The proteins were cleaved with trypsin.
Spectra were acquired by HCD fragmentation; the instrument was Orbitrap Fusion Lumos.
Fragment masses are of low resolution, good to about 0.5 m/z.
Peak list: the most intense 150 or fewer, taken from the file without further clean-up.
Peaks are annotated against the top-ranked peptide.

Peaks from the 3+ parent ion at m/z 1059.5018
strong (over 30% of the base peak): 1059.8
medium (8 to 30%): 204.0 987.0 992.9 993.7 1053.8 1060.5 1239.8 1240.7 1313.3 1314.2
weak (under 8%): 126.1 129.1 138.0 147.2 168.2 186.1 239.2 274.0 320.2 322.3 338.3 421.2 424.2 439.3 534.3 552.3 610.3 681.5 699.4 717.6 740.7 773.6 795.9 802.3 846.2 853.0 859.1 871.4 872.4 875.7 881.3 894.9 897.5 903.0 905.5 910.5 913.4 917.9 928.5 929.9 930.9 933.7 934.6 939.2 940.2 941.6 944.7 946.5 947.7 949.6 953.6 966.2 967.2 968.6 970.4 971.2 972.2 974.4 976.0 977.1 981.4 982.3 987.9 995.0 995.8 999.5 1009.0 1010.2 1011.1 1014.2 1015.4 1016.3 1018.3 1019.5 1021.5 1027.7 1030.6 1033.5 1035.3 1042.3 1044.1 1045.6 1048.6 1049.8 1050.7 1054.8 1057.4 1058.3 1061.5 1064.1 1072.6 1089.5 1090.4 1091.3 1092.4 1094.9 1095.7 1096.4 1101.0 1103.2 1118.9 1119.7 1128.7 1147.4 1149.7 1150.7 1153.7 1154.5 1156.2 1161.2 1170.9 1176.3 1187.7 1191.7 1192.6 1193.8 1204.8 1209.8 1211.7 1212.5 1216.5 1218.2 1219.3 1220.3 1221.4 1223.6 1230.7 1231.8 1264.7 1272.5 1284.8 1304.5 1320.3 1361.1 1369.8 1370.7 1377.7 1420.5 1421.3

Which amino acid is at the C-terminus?
Lysine, i.e. K.

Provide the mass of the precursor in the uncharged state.
3175.484 Da, found by subtracting 1.00728 from the m/z and multiplying the difference by 3.

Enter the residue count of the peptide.
Its length is 29 residues.

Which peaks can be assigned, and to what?
147.2 y1 +K, 424.2 y4 +CCA, 610.3 y6 +AD, 846.2 y15^2, 1089.5 y20^2, 1153.7 y21^2 +K, 1239.8 y23^2 +GD, 1313.3 y24^2 +F, 1369.8 y25^2 +L, 992.9 y27^3 +HT, 338.3 b3 +SLH, 439.3 b4 +T, 552.3 b5 +L, 699.4 b6 +F, 871.4 b8 +GD, 999.5 b9 +K, 993.7 b18^2, 1044.1 b19^2 +T, 320.2 b3-18, 534.3 b5-18, 987.0 y27-18^3 or b27^3, 1053.8 prec-18^3

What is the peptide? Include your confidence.
SLHTLFGDKLCTVATLRETYGEMADCCAK
Confidence in the match: almost certain
Other contenders: none

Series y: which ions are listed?
y1, y4, y6, y15, y20, y21, y23, y24, y25 and y27.

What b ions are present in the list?
b3, b4, b5, b6, b8, b9, b18 and b19.

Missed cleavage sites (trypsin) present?
Number missed: 2, directly after K9 and R17.